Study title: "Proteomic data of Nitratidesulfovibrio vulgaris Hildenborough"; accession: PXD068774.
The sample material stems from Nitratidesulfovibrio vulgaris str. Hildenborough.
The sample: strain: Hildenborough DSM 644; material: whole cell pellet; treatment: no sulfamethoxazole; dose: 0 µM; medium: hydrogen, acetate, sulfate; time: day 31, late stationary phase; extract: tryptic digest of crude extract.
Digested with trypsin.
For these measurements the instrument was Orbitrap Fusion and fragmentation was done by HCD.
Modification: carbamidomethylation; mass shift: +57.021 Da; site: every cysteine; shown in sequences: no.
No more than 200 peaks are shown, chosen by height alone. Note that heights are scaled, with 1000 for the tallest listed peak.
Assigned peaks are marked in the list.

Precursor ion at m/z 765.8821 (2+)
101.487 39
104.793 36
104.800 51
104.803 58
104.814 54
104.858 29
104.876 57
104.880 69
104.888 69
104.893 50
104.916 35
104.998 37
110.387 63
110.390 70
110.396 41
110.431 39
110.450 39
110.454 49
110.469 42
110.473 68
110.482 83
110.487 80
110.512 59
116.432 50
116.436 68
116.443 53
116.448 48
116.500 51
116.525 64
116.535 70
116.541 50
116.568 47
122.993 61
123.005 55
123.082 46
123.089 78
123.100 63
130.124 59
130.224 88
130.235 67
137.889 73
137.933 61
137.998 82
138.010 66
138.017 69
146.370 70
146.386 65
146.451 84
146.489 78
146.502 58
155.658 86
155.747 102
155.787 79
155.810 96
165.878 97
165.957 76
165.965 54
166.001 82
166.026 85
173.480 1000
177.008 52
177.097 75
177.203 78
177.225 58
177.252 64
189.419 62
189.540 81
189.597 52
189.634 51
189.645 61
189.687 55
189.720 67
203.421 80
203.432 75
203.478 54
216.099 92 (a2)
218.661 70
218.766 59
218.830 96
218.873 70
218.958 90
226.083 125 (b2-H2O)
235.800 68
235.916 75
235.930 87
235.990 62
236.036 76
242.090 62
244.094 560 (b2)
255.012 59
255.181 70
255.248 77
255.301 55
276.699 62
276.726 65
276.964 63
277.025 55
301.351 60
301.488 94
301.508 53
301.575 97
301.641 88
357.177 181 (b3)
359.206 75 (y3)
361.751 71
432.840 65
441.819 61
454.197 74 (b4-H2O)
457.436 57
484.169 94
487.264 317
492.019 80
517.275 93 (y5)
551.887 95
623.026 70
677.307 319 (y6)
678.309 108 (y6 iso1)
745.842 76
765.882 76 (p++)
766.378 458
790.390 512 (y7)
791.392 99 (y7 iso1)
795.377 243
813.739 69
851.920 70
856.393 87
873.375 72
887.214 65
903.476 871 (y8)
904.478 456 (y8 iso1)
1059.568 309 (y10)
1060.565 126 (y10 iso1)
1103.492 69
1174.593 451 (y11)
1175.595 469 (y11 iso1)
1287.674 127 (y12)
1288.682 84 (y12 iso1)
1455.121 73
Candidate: NELDGVLLCGTSPR (0.99)
Modifications: only the fixed ones
Molecular formula: C63H107N19O23S
Explained intensity: 35%
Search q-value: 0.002
From protein: Heterodisulfide reductase, iron-sulfur-binding subunit, putative (DVU_0849, Q72DT0)
Organism: Nitratidesulfovibrio vulgaris
Neutral mass: 1529.750 Da